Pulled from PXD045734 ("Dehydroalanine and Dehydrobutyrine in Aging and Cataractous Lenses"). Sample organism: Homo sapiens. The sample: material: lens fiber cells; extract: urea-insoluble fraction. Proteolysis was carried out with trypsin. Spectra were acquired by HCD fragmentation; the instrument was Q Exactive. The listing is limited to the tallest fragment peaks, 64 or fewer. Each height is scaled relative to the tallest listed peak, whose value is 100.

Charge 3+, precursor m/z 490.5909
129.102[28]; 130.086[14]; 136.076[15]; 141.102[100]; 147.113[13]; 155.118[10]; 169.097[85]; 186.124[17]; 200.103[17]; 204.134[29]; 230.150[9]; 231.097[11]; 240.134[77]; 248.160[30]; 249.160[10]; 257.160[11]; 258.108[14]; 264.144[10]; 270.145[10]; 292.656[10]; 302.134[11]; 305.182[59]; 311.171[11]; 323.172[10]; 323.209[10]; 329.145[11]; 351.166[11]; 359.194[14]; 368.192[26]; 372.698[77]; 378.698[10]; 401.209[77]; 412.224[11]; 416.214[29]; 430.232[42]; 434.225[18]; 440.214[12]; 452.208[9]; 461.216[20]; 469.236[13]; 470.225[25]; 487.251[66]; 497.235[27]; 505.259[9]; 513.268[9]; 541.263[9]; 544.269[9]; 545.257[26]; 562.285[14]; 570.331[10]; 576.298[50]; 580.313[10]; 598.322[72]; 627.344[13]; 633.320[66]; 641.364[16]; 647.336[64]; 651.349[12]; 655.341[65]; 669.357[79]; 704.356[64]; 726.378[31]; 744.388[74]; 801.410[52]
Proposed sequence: KTEAPAAPAAQE[Carbamidomethyl]TK (50%); or KTEAPAAPAAQETK[Carbamidomethyl] (5%); or [Carbamidomethyl]-KTEAPAAPAAQETK (5%)
Localization is not certain.
Fragment annotation (best match):
669.357 → b7
240.134 → int APA
401.209 → y7++
598.322 → b6
633.320 → y5
704.356 → y6
801.410 → y7
430.232 → b4
248.160 → y2
416.214 → y3-H2O
129.102 → y1-H2O
545.257 → y4-NH3
368.192 → int PAAQ
434.225 → y3
641.364 → a7
359.194 → b3
562.285 → y4
130.086 → y1-NH3
147.113 → y1
651.349 → b7-H2O
302.134 → int TEA
311.171 → int APAA
412.224 → b4-H2O
264.144 → b5++
580.313 → b6-H2O
544.269 → y4-H2O
230.150 → b2